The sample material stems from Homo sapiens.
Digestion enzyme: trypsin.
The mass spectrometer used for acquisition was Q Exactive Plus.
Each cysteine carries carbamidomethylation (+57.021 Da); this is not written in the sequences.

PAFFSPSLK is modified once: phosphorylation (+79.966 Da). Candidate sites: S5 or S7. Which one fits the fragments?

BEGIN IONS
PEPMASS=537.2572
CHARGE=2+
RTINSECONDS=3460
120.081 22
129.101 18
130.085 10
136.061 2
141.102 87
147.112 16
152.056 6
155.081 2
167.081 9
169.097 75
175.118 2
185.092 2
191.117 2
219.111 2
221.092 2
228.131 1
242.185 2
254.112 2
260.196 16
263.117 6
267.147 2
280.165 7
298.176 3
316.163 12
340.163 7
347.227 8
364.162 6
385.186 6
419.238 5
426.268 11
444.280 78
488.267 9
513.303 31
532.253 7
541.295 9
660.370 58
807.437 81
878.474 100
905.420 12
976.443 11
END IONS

y3 at 347.227 and y4 at 444.280 can be matched with the modification on S5, but not with it on S7. The location is S5: PAFFS(ph)PSLK.

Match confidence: very strong
Annotated peaks:
m/z 147.112: y1
m/z 260.196: y2
m/z 347.227: y3
m/z 444.280: y4
m/z 905.420: y7
m/z 976.443: y8
m/z 169.097: b2
m/z 316.163: b3
m/z 129.101: y1-H2O
m/z 130.085: y1-NH3
m/z 242.185: y2-H2O
m/z 426.268: y4-H2O
m/z 513.303: y5-H3PO4
m/z 660.370: y6-H3PO4
m/z 807.437: y7-H3PO4
m/z 878.474: y8-H3PO4
m/z 532.253: b5-H3PO4
m/z 141.102: a2
m/z 488.267: precursor-H3PO4^2
m/z 167.081: int. PS-H2O
m/z 185.092: int. PS
m/z 191.117: int. AF-CO
m/z 219.111: int. AF
m/z 280.165: int. PSL-H2O
m/z 298.176: int. PSL
m/z 120.081: immonium F